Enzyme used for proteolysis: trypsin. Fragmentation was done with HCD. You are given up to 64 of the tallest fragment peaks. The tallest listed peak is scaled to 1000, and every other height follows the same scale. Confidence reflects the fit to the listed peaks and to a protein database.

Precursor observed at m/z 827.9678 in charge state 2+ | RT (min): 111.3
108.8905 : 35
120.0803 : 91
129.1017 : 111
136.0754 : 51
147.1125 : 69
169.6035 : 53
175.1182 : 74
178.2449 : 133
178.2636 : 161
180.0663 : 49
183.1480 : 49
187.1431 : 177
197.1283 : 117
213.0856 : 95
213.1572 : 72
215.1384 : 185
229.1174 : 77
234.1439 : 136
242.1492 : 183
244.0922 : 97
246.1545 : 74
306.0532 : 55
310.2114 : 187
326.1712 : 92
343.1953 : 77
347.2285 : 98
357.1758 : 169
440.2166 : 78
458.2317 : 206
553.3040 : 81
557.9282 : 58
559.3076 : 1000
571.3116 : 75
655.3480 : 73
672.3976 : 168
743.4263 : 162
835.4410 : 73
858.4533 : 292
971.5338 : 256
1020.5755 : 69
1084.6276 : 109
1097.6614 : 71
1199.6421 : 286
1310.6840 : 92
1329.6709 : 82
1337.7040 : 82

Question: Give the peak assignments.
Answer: 147.1125 y1, 234.1439 y2, 347.2285 y3, 559.3076 y5, 672.3976 y6, 743.4263 y7, 858.4533 y8, 971.5338 y9, 1084.6276 y10, 1199.6421 y11, 215.1384 b2, 571.3116 b5, 129.1017 y1-18, 1310.6840 y12-17, 655.3480 y12-18^2, 197.1283 b2-18, 310.2114 b3-18, 187.1431 a2, 213.0856 internal PD, 229.1174 internal DL, 242.1492 internal IQ, 244.0922 internal QD, 326.1712 internal IPD, 343.1953 internal TIQ, 357.1758 internal IQD

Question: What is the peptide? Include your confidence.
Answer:
1) LTIQDLLDAIPDISK | confident, 99%

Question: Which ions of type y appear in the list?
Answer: y1, y2, y3, y5, y6, y7, y8, y9, y10 and y11.

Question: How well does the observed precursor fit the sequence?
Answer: Referenced to the computed m/z of 827.9667, the error is +1.3 ppm.